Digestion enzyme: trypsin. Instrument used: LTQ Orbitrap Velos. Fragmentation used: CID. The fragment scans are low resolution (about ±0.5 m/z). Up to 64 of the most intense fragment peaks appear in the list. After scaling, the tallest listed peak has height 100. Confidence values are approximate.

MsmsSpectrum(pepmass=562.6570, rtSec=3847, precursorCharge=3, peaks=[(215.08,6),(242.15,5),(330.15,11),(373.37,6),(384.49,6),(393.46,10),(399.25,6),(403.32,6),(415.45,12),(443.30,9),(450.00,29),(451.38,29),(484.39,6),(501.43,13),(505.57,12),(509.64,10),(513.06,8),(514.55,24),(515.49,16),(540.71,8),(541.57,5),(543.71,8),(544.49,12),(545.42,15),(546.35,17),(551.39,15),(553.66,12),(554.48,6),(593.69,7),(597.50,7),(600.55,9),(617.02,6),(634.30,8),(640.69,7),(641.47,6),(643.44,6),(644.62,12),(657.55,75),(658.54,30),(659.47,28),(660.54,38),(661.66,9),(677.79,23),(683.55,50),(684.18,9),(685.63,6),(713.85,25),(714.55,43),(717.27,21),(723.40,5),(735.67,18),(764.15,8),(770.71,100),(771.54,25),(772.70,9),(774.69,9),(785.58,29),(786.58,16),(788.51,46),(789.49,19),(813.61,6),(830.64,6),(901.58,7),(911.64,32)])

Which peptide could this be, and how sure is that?
1. AAQQFLEIQGVQLLK [99%]

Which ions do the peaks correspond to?
770.71 -> b14++, 657.55 -> y6, 788.51 -> b7, 658.54 -> y6 13C, 450.00 -> y8++, 451.38 -> b8++, 785.58 -> y7, 514.55 -> y9++, 789.49 -> b7 13C, 546.35 -> b5, 786.58 -> y7 13C, 501.43 -> y4, 505.57 -> y9-H2O++, 644.62 -> y11++, 393.46 -> y7++, 600.55 -> y5, 901.58 -> b8, 484.39 -> y4-NH3, 373.37 -> y3, 399.25 -> b4

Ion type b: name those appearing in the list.
b4, b5, b7, b8 and b14.

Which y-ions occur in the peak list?
y3, y4, y5, y6, y7, y8, y9 and y11.

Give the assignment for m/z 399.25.
The peak at m/z 399.25 is assigned to b4, which represents the first 4 residues (AAQQ), charge 1+.